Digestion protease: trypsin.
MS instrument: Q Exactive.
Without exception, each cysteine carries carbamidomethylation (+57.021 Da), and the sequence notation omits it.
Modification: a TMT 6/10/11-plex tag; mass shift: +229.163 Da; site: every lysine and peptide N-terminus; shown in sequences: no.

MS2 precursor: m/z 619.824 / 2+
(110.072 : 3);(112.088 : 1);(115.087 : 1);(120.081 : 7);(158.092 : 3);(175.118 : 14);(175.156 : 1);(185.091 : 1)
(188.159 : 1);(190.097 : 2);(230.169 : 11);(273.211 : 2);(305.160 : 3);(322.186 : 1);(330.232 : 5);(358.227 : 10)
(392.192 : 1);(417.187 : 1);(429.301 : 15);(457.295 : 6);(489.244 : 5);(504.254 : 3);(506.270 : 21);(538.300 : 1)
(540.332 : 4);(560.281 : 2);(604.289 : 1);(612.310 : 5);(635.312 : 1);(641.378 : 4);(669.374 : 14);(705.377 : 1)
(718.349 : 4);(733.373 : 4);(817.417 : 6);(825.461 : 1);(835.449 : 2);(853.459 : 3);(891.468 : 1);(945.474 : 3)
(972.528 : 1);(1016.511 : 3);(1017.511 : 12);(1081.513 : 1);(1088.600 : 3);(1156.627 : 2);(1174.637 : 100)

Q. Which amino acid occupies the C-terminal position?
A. R = arginine.

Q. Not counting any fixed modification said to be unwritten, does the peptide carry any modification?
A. Reportable modification: yes; oxidation on M3.

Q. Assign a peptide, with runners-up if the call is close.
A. QVM[+15.9949]EPSFR - firm

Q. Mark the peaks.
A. 112.088: imm. R-NH3, 120.081: imm. F, 158.092: y1-NH3, 175.118: y1, 230.169: intact tag, 305.160: y2-NH3, 322.186: y2, 330.232: a1, 358.227: b1, 392.192: y3-NH3, 429.301: a2, 457.295: b2, 489.244: y4-NH3, 506.270: y4, 540.332: b3-CH4SO, 635.312: y5, 669.374: b4-CH4SO, 705.377: a4, 718.349: y6-CH4SO, 733.373: b4, 817.417: y7-CH4SO, 853.459: b6-CH4SO

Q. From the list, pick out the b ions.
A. b1, b2 and b4.